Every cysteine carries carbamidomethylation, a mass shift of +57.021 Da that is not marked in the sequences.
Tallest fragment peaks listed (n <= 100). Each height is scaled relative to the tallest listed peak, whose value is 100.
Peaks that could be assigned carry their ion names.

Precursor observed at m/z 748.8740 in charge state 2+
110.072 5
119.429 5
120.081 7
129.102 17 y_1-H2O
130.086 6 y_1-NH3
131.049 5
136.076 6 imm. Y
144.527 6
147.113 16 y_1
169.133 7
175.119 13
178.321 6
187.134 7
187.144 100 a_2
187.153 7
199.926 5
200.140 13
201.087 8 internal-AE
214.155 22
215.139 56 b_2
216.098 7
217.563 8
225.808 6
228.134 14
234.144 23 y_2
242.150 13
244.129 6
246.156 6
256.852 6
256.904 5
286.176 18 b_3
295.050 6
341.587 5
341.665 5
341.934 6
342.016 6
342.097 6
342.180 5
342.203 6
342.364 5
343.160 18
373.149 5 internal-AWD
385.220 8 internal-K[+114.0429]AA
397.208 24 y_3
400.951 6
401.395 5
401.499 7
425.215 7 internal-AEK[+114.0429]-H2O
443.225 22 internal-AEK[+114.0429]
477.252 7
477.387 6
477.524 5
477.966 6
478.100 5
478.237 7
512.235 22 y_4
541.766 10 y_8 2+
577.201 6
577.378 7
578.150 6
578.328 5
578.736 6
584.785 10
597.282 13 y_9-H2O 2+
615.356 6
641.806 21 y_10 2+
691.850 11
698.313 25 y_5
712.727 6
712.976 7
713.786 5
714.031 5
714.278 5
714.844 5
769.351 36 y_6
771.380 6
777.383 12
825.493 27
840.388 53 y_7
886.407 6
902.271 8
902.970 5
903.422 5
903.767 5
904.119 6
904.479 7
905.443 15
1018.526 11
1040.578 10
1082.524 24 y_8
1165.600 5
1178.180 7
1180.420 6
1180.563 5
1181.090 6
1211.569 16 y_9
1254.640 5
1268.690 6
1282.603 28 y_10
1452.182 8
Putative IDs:
1) TLAEK[+114.0429]AAWDYSK (99%)
Mass error: +1.8 ppm
Intensity explained: 50%
Bonds covered: 10 of 11
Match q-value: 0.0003
Protein: D-lactaldehyde dehydrogenase (A0A0F7SJ12)
Taxon: Phaffia rhodozyma
Observed mass: 1495.733 Da
Stretches of unproven order: T1-L2

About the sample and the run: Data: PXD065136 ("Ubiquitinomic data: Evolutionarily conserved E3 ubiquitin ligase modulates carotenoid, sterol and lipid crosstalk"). Origin (species): Phaffia rhodozyma. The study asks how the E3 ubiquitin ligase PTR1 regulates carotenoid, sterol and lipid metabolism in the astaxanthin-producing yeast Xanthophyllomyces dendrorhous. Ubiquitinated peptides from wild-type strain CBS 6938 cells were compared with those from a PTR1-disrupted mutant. Proteolytic enzyme: trypsin. Mass spectrometer: Q Exactive HF-X. Fragmentation method: HCD.